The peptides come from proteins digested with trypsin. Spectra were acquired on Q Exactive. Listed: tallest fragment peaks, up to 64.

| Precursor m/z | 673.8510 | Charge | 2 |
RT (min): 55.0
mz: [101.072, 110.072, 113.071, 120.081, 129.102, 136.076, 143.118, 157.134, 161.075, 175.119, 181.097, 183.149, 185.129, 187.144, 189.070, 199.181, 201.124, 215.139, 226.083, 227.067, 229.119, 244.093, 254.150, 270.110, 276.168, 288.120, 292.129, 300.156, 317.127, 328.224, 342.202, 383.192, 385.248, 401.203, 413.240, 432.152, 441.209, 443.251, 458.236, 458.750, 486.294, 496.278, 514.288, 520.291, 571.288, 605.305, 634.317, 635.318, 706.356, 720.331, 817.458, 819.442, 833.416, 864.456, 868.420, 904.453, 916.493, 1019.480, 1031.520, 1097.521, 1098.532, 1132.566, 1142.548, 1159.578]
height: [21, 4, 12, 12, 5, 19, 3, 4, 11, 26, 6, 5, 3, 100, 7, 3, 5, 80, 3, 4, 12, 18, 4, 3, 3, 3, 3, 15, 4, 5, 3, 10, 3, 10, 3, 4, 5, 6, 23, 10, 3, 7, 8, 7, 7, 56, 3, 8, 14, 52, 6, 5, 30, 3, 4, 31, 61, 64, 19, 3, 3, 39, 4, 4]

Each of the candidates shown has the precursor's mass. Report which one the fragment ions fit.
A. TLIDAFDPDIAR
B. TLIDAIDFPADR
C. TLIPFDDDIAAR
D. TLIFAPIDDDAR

Pick B, TLIDAIDFPADR. Matched ions (b and y): 9 for A, 12 for B, 5 for C and 6 for D.

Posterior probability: 99%
Assigned peaks: 120.081 (imm. F) | 157.134 (internal-AI-CO) | 175.119 (y1+) | 185.129 (internal-AI) | 187.144 (a2+) | 201.124 (internal-ID-CO) | 215.139 (b2+) | 229.119 (internal-ID) | 300.156 (internal-IDA) | 328.224 (b3+) | 342.202 (internal-LID) | 413.240 (internal-LIDA) | 441.209 (y4-NH3+) | 443.251 (b4+) | 458.236 (y4+) | 486.294 (a5+) | 496.278 (b5-H2O+) | 514.288 (b5+) | 605.305 (y5+) | 720.331 (y6+) | 833.416 (y7+) | 904.453 (y8+) | 1019.480 (y9+) | 1132.566 (y10+)